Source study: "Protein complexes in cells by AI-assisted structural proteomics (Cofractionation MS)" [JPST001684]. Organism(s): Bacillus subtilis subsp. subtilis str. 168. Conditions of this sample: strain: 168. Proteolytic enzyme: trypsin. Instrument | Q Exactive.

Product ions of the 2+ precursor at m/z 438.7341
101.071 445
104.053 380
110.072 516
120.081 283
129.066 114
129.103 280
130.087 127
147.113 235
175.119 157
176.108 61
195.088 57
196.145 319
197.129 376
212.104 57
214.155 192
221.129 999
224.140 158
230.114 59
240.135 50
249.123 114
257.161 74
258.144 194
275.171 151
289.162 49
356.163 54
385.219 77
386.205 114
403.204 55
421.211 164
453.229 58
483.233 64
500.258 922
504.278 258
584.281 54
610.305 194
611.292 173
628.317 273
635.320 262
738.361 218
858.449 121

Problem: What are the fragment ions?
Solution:
147.113  y(1) +K
275.171  y(2) +Q
504.278  y(4) +TQ
635.320  y(5) +M
129.103  y(1)-H2O
130.087  y(1)-NH3
257.161  y(2)-H2O
258.144  y(2)-NH3
385.219  y(3)-H2O
386.205  y(3)-NH3
224.140  b(2)-H2O
356.163  b(3)-NH3
584.281  b(5)-H2O
101.071  a(1)
214.155  a(2)
104.053  immonium M

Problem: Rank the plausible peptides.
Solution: QLMTQQK
Probability: 99%

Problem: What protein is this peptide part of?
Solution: Transcriptional regulatory protein ComA (comA, P14204), residues 134 to 140.

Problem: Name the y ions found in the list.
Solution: y1, y2, y4 and y5.

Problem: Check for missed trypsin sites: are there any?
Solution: None were missed.

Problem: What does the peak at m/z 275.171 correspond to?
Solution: That's y(2) at m/z 275.171, in other words the last 2 residues (QK), charge 1+.